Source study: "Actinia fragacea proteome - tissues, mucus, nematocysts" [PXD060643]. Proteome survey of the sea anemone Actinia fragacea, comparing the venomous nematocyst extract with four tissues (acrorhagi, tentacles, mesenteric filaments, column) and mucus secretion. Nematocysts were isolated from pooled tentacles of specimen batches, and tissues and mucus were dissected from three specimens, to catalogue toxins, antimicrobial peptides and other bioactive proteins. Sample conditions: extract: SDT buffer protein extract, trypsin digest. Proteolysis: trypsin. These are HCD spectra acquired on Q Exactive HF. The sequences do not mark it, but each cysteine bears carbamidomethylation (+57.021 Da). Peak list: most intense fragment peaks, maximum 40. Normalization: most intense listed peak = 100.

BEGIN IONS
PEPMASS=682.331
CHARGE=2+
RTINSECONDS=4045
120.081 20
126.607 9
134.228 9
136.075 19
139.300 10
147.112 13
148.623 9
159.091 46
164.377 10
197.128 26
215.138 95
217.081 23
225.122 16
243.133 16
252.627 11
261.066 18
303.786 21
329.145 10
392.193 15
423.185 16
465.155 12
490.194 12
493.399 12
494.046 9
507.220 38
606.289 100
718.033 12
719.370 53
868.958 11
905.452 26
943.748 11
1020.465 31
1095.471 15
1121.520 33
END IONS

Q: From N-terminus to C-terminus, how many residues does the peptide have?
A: 11 residues in total.

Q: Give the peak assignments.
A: 147.11 y1 +K, 392.19 y3 +NM, 507.22 y4 +D, 606.29 y5 +V, 719.37 y6 +I, 905.45 y7 +W, 1121.52 y9 +TD, 243.13 b2 +EL, 490.19 y4-17, 225.12 b2-18, 215.14 a2, 217.08 int. TD, 329.15 int. VDN, 159.09 imm. W

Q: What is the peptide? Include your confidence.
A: {"ELTDWIVDNMK": "99%"}

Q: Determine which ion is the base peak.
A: m/z 606.289 is identified as y5, representing the last 5 residues (VDNMK), charge 1+.

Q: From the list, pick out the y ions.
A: y1, y3, y4, y5, y6, y7 and y9.